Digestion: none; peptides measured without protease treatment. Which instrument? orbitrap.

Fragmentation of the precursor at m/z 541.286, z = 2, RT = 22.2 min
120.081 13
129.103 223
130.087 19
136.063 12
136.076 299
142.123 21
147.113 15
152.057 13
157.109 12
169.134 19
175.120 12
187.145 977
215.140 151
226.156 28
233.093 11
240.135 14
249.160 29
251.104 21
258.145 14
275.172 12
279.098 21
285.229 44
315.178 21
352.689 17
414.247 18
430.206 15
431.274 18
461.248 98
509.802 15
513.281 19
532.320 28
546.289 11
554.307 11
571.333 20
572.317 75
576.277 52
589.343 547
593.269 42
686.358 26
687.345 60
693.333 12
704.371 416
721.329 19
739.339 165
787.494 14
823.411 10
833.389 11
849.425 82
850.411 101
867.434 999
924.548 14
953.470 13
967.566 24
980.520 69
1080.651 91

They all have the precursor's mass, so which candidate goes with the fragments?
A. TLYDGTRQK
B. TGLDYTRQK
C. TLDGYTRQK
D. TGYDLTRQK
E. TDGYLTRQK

A
Ion types: b and y; matched: 10 for A, 5 for B, 7 for C, 5 for D and 5 for E.

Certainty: 99%
Annotated peaks: 867.434: y7 | 187.145: a2 | 589.343: y5 | 704.371: y6 | 136.076: Y immonium | 129.103: y1-H2O | 215.140: b2 | 850.411: y7-NH3 | 849.425: y7-H2O | 572.317: y5-NH3 | 980.520: y8 | 687.345: y6-NH3 | 532.320: y4 | 686.358: y6-H2O | 251.104: internal-YD-CO | 279.098: internal-YD | 315.178: internal-GTR | 571.333: y5-H2O | 130.087: y1-NH3 | 431.274: y3 | 414.247: y3-NH3 | 352.689: y6²⁺ | 147.113: y1 | 430.206: internal-DGTR | 258.145: y2-NH3 | 275.172: y2